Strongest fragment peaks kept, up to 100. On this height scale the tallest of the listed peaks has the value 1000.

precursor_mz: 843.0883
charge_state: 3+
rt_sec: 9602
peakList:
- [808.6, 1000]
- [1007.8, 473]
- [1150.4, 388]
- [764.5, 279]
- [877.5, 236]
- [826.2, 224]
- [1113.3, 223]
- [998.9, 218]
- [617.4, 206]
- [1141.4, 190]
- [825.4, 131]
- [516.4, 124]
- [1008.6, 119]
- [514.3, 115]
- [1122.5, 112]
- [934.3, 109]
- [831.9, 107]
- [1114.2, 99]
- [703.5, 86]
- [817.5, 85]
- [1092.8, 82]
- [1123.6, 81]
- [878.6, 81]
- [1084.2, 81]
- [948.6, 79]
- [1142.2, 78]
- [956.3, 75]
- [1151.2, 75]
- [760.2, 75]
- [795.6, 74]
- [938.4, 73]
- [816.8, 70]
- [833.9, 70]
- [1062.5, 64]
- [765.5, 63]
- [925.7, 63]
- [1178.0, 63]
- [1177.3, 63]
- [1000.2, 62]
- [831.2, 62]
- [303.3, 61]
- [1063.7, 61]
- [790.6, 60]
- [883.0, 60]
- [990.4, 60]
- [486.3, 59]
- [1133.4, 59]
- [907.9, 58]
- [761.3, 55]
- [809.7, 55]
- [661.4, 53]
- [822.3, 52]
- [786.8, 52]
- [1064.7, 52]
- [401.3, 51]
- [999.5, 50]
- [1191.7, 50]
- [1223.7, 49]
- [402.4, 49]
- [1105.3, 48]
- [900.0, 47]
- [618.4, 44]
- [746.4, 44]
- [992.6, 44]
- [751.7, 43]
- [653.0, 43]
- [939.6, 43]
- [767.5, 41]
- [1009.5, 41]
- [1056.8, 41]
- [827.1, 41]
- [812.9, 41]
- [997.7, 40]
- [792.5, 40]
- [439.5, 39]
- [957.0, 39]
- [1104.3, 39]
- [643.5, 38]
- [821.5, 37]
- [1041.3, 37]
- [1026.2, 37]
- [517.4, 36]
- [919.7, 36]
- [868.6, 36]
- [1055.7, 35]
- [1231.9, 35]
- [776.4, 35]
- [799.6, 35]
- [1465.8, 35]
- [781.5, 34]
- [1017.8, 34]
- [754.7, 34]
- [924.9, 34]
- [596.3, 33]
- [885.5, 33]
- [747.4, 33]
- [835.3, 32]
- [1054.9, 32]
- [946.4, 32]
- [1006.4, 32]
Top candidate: DIDGLFNYALTLENAIM(ox)TNVQR
Confidence: 0.99
PTMs: oxidation on M17; Precursor error: +0.2 ppm; Matched intensity: 42%; Measured neutral mass: 2526.243 Da; Order not fixed by the main ion series: D1-I2, N7-Y8, A9-L10, N19-V20, Q21-R22
Marked peaks: 303.3 = y2 | 516.4 = y4 | 617.4 = y5 | 764.5 = y6 | 877.5 = y7 | 948.6 = y8 | 1062.5 = y9 | 1191.7 = y10 | 653.0 = y11++ | 703.5 = y12++ | 795.6 = y14++ | 934.3 = y16++ | 1007.8 = y17++ | 1092.8 = y19++ | 1150.4 = y20++ | 401.3 = b4 | 514.3 = b5 | 661.4 = b6 | 1122.5 = b10 | 1223.7 = b11 | 1465.8 = b13 | 826.2 = b15++ | 1113.3 = b20++ | 746.4 = y6-H2O | 517.4 = y4 isotope | 618.4 = y5 isotope | 765.5 = y6 isotope | 878.6 = y7 isotope | 1123.6 = b10 isotope

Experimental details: Derived from Magallana gigas. Digestion was done with trypsin. Fragmentation technique: CID. Fragment masses are of low resolution, good to about 0.5 m/z.